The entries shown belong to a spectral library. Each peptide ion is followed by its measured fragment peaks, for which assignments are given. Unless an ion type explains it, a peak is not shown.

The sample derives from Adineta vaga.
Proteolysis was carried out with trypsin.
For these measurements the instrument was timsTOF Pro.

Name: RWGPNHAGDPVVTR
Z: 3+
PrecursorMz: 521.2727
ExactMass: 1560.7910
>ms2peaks
366.175=100 b6-NH3^2
374.688=278 b6^2
375.235=57 y3
381.154=35 int HAGD
400.207=52 b3
401.201=31 b7-H2O^2
410.206=166 b7^2
474.303=92 y4
476.253=46 y9^2
487.720=107 b9-NH3^2
496.229=317 b9^2
515.601=45 prec-NH3^3
544.754=55 b10^2
554.323=48 y5-NH3
571.357=999 y5
583.312=214 a5
594.287=118 b11^2
611.305=866 b5
686.384=71 y6
720.364=28 a6
743.407=500 y7
748.363=103 b6
814.443=325 y8
819.403=30 b7
991.449=34 b9
Posterior probability: 99%

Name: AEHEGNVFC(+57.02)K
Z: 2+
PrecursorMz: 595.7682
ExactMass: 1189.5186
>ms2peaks
289.133=55 y2-H2O
290.114=45 y2-NH3
307.141=93 y2
338.148=129 b3
438.172=48 int HEGN
439.194=50 a4
454.210=218 y3
467.189=192 b4
495.729=999 y8^2
551.240=134 y9-H2O^2
553.285=53 y4
560.252=77 y9^2
586.762=141 prec-H2O^2
587.245=63 prec-NH3^2
638.250=343 b6
709.329=199 a7
724.346=422 y6
737.324=506 b7
853.385=396 y7
856.395=170 a8
884.390=331 b8
990.446=175 y8
1044.413=49 b9
Posterior probability: 99%

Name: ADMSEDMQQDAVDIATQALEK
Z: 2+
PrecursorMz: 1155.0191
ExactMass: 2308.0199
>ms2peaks
588.338=470 y5
631.203=507 b6-H2O
649.214=639 b6
689.383=999 y6
760.419=975 y7
780.257=528 b7
873.509=346 y8
908.313=663 b8
988.534=764 y9
1036.379=309 b9
1087.598=353 y10
1146.510=412 prec-NH3^2
1273.649=158 y12
Posterior probability: 99%

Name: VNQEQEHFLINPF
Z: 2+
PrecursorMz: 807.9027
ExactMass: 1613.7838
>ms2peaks
263.139=999 y2
342.180=199 b3
360.158=213 y3-NH3
377.181=464 y3
506.728=134 b8^2
728.324=169 b6
799.382=275 prec-NH3^2
865.380=338 b7
1012.445=346 b8
1125.528=327 b9
1144.577=159 y9
1238.616=720 b10
1352.658=799 b11
Posterior probability: 99%

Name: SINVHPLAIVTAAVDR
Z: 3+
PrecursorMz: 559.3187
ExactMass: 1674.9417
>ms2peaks
290.149=108 y2
372.188=87 y3-NH3
389.213=72 y3
416.737=93 b8^2
419.242=82 int HPLA
460.250=295 y4
531.289=378 y5
551.294=190 b5
553.317=56 prec-H2O^3
622.859=99 y12-H2O^2
632.337=999 y6
731.409=274 y7
804.470=61 a8
832.460=615 b8
945.554=403 b9
1044.620=115 b10
1125.676=63 y11
Posterior probability: 99%